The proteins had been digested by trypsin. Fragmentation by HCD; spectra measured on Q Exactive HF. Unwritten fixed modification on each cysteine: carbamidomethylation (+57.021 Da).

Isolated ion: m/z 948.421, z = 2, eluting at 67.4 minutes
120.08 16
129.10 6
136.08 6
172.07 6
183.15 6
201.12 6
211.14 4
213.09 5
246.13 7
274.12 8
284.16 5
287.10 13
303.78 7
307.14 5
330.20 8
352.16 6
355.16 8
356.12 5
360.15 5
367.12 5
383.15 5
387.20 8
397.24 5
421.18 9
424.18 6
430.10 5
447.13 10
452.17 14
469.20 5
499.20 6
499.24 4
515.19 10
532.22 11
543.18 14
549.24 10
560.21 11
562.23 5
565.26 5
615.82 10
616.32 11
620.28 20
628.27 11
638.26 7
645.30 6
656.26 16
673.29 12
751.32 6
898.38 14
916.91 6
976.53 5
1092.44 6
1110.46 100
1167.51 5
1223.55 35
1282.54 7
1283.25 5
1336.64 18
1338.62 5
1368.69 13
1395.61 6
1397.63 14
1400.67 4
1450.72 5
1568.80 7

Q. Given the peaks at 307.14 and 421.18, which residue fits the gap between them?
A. A difference of 114.04 is observed; it matches asparagine (N), residue mass 114.04.

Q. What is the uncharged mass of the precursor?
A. It comes to 1894.827 Da, via (m/z − 1.00728) × 2.

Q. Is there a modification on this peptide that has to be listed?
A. The answer is no.

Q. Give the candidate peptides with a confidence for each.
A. NGDCLLLPDFMAQNCK [near certain, 99%]

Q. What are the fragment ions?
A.
y9: 1110.46
y10: 1223.55
y5: 620.28
y11: 1336.64
imm. F: 120.08
b6-NH3: 656.26
y7: 898.38
b5-NH3: 543.18
b3: 287.10
b6: 673.29
y4-NH3: 532.22
b5: 560.21
y4: 549.24
b4: 447.13
y3: 421.18
CLL internal: 387.20
CL internal: 274.12
CL-CO internal: 246.13
a6: 645.30
b2: 172.07
y6: 751.32
LP-CO internal: 183.15
y9-H2O: 1092.44
y1-H2O: 129.10
y2: 307.14
PDFMA internal: 562.23
PD internal: 213.09
PDF internal: 360.15
b4-NH3: 430.10
LP internal: 211.14

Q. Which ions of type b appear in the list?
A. b2, b3, b4, b5 and b6.

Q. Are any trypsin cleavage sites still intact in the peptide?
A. Missed sites: 0.

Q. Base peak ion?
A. Assignment for m/z 1110.46: y9, i.e. the last 9 residues (PDFMAQNCK), charge 1+.

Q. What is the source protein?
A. Uncharacterized protein LOC116291117 (LOC116291117, A0A6P8HCD2, Actinia tenebrosa), residues 1148 to 1163.